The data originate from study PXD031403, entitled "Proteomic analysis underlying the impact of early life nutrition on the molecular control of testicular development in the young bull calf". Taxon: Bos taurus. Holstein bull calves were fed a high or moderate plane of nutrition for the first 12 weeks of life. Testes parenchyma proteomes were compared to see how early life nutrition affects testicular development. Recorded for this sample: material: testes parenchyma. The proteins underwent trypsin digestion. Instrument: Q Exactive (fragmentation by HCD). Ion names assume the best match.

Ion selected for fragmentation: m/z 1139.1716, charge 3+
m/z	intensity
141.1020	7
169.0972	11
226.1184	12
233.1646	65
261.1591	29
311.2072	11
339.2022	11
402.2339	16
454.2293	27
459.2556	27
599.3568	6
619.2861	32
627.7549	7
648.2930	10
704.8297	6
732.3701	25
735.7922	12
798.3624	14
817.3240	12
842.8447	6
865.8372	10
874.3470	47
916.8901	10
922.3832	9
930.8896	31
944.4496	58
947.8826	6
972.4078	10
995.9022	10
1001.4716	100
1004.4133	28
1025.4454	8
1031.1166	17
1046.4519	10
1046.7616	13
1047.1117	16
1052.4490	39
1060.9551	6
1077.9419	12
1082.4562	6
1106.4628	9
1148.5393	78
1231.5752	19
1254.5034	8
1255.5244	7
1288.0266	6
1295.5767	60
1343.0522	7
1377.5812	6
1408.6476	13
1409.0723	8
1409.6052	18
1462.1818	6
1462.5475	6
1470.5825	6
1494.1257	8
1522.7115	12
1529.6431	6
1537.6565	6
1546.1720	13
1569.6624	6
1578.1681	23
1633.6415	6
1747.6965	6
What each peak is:
141.1020	internal-PA-CO
169.0972	internal-PA
226.1184	internal-PAG
233.1646	a2+
261.1591	b2+
339.2022	internal-PAGL
402.2339	y4+
454.2293	internal-PAGLD
459.2556	y5+
599.3568	b6+
619.2861	y6+
648.2930	y12++
704.8297	y13++
732.3701	y7+
944.4496	y9+
995.9022	b18-NH3++
1001.4716	y10+
1004.4133	b18++
1052.4490	b19-NH3++
1060.9551	b19++
1148.5393	y11+
1231.5752	y12-CH4SO+
1295.5767	y12+
1343.0522	y24-NH3++
1408.6476	y13+
1409.0723	y25++
1494.1257	y27++
1522.7115	y14+
1529.6431	y28++
1546.1720	y29-CH4SO++
1569.6624	y29-NH3++
1578.1681	y29++
Sequences that fit:
  LFPAGLDQTDM[+15.9949]HGDSEYNIM[+15.9949]FGPDIC[+57.0215]GPGTK: highly likely
Mods: oxidation on M11, oxidation on M20 and carbamidomethylation on C26
Formula: C147H219N37O51S3
Calculated monoisotopic mass: 3414.4843 Da
Mass error: +2.5 ppm
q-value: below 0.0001
From protein: Calreticulin (CALR, P52193)
Neutral mass: 3414.493 Da